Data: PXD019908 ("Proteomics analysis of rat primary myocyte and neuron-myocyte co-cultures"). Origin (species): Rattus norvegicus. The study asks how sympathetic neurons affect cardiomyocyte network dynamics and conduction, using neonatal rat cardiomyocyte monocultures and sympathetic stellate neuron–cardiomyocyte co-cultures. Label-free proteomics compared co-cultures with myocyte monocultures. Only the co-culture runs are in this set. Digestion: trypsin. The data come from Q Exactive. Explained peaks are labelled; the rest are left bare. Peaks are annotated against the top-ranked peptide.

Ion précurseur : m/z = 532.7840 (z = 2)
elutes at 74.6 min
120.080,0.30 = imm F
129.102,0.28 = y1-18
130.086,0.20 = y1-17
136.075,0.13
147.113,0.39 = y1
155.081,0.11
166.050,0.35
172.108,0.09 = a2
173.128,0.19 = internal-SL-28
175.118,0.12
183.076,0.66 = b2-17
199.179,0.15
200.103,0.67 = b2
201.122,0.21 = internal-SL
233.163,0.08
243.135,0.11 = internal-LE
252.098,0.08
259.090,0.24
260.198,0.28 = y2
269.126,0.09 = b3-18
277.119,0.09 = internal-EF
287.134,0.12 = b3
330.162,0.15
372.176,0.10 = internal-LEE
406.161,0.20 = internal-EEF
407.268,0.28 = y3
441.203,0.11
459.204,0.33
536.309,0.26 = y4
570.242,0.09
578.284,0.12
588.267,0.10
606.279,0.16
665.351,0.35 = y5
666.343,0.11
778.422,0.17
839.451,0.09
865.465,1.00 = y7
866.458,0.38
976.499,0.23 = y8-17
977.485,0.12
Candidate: AQSLEEFIK [99%]
Molecular formula: C48H77N11O16
Theoretical neutral mass: 1063.5550 Da
Precursor error: -1.4 ppm
Neutral mass: 1063.553 Da
Order not fixed by the main ion series: A1-Q2